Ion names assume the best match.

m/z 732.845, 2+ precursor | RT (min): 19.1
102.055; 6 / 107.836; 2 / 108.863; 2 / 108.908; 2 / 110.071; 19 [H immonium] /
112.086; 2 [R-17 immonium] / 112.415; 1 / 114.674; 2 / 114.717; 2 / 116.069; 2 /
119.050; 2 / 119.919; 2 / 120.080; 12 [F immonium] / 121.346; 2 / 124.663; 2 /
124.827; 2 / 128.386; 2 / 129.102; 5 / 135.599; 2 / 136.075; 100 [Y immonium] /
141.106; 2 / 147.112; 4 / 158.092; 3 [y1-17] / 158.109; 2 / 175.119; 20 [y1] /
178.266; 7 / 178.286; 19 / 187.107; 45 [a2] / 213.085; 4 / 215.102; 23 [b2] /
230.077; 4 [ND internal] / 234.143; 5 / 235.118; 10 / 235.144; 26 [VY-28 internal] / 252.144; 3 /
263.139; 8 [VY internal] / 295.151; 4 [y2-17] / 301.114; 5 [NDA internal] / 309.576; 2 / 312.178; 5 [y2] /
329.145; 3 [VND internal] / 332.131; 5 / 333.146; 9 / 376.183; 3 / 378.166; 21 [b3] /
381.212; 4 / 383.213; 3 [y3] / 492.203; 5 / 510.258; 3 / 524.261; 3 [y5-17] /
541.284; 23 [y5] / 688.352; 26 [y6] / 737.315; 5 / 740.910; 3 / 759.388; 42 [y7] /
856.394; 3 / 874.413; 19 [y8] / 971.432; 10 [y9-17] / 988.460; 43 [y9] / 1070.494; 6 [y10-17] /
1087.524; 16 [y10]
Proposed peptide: DVYVNDAFGTAHR - 99%
Mods: none | Bond coverage: 10 of 12 | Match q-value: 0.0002 | Termini: one end was not made by the enzyme | Order not fixed by the main ion series: D1-V2, G9-T10

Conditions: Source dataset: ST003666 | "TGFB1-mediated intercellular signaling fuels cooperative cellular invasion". Species of origin: Homo sapiens. The study asks how leader and follower cell subpopulations, isolated from a collectively invading cancer cell population by image-guided selection (SaGA), communicate during cooperative invasion. Conditioned media from the two subpopulations were compared by label-free proteomics to define differences in their secreted proteins. Enzymatic digestion was performed using trypsin. Mass spectrometer Thermo Orbitrap Fusion Lumos Tribrid, fragmentation HCD.